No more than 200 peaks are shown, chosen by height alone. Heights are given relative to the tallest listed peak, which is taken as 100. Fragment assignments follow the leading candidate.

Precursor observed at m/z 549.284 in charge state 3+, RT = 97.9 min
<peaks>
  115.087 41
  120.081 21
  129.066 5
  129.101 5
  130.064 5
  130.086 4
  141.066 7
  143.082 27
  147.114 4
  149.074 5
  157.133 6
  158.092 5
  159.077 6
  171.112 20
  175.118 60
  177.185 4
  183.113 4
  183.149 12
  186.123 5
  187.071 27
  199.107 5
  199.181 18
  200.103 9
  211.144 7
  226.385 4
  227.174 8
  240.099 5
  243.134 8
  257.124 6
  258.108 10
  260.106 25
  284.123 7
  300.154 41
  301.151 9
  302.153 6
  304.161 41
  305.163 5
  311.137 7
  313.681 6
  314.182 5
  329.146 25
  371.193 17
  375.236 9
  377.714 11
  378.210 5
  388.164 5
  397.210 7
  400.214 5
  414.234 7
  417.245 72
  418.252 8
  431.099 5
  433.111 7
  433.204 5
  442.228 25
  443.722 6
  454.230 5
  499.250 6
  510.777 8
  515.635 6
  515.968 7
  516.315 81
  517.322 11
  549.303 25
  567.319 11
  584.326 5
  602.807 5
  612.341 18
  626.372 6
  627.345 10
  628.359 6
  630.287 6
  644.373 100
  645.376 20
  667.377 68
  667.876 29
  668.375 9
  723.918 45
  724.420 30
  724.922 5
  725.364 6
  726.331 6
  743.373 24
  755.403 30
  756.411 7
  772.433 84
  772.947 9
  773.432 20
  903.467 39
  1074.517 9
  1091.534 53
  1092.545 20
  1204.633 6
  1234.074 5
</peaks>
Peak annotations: y1 175.118, y2 304.161, y3 417.245, y4 516.315, y5 644.373, y6 772.433, y7 903.467, y9 1091.534, y10 1204.633, y10^2 602.807, b2 143.082, b3 200.103, b4 329.146, b5 442.228, b7 612.341, b8 743.373, y1-NH3 158.092, y3-NH3 400.214, y5-H2O 626.372, y5-NH3 627.345, y5-H2O^2 313.681, y6-NH3 755.403, y6-H2O^2 377.714, y6-NH3^2 378.210, y7-NH3^2 443.722, y9-NH3 1074.517, b4-H2O 311.137, b8-H2O 725.364, a2 115.087, a4 301.151, a5 414.234, internal-AG 129.066, internal-GE-CO 159.077, internal-IG 171.112, internal-GE 187.071, internal-LI-CO 199.181, internal-LI 227.174, internal-AGE-H2O 240.099, internal-EL 243.134, internal-QQ 257.124, internal-AGE 258.108, internal-MQ 260.106, internal-GEL 300.154, internal-IGM 302.153, internal-AGEL 371.193, internal-MQQ 388.164, y2+i 305.163, y5-H2O^2+i 314.182, y3+i 418.252, y4+i 517.322, y5+i 645.376, y6-NH3+i 756.411, y6+i 773.432, y9+i 1092.545
Hits:
1. AAGELIGMMQQVIER (99%)
Mods: none; Chemical formula: C69H120N20O22S2; Theoretical neutral mass: 1644.8327 Da; Share of listed intensity explained: 73%; Bond coverage: 13 of 14; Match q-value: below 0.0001; Residues the ladder does not order: none

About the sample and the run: Organism(s): Paracoccus denitrificans SD1. Conditions of this sample: material: cells. The enzyme used for digestion was trypsin. The instrument in this experiment was Orbitrap Exploris 480; ions were fragmented by HCD.